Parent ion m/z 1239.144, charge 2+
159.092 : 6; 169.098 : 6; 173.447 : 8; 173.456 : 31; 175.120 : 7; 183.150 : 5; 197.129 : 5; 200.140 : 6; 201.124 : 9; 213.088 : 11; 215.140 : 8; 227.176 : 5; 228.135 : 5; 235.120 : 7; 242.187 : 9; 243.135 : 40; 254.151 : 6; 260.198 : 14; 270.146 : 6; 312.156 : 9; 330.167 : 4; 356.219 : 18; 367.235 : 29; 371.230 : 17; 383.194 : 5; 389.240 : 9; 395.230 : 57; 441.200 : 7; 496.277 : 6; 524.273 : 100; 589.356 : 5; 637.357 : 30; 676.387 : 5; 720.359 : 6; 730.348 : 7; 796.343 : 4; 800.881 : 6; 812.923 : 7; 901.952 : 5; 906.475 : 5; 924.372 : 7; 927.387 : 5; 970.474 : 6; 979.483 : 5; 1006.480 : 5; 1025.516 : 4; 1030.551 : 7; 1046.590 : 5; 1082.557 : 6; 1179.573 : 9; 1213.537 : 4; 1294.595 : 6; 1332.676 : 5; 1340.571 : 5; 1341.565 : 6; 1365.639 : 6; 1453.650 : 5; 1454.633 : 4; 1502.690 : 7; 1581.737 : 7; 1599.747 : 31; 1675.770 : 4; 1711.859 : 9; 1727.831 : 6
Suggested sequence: (-17.03)-QGILELIKPHADSGETESSIELK
Confidence: secure, 99%
Competing matches: n/a
PTMs: cyclisation to pyroglutamate on the N-terminus; Molecular formula: C108H177N27O39; Theoretical neutral mass: 2476.2697 Da; Matched intensity: 67%; Bonds covered: 14 of 22; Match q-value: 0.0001; From protein: Outer membrane autotransporter barrel domain protein (HMPREF0397_1639, D5REK4); Protein positions: 643-665; Species: Fusobacterium nucleatum; Observed mass: 2476.273 Da; Residues the ladder does not order: Q1-L4, S13-E15, T16-E17, S19-I20, L22-K23
Peak annotations: 524.273 (b5); 395.230 (b4); 243.135 (internal LE); 1599.747 (y15); 637.357 (b6); 367.235 (a4); 356.219 (internal ILE); 371.230 (y3-H2O); 260.198 (y2); 312.156 (internal SIE-H2O); 242.187 (y2-H2O); 201.124 (internal SI); 389.240 (y3); 1179.573 (y11); 215.140 (internal LE-CO); 1581.737 (y15-H2O); 235.120 (internal PH); 1502.690 (y14); 496.277 (a5); 1365.639 (y13); 1294.595 (y12); 254.151 (a3); 1727.831 (y16); 979.483 (b19-H2O++); 589.356 (y5); 227.176 (internal IL); 906.475 (y8); 676.387 (y6); 330.167 (internal SIE)

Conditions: Origin (species): Fusobacterium nucleatum subsp. nucleatum ATCC 23726. enzyme=trypsin. Setup: Orbitrap Fusion, HCD.